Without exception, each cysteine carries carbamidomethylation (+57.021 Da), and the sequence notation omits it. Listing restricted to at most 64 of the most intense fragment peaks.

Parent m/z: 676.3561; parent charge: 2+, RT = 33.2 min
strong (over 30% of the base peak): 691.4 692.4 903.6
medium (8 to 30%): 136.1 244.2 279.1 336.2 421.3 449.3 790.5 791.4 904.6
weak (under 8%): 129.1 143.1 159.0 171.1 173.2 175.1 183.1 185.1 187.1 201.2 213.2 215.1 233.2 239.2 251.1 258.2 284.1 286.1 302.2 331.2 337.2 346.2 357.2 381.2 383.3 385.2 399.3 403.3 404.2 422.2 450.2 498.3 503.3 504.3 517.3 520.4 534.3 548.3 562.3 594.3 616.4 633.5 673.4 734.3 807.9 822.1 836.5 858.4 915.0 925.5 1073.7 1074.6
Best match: YDGILVPGGFGTR
Confidence in the match: 99%
Modifications: none
Theoretical neutral mass: 1350.6932 Da
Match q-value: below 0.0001
Source protein: CTP synthase (pyrG, A9A2A4)
Neutral mass: 1350.698 Da
Order taken from the database: Y1-D2, G8-T12
Labelled peaks: 175.1 is y1, 251.1 is a2, 258.2 is y2-H2O, 279.1 is b2, 336.2 is b3, 346.2 is y7²⁺, 421.3 is a4, 449.3 is b4, 450.2 is b4 isotope, 520.4 is y5-NH3, 534.3 is a5, 562.3 is b5, 594.3 is y6, 673.4 is y7-H2O, 691.4 is y7, 692.4 is y7 isotope, 790.5 is y8, 791.4 is y8 isotope, 903.6 is y9, 904.6 is y9 isotope, 1073.7 is y11, 1074.6 is y11 isotope

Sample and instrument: The sample was taken from Nitrosopumilus maritimus SCM1. Sample details: strain: SCM1; material: whole cells; medium: trace metal clean medium with 1 mM ammonia. Proteolysis: trypsin. The peptides were measured on Orbitrap Fusion. MS2 resolution: low (0.5 m/z tolerance).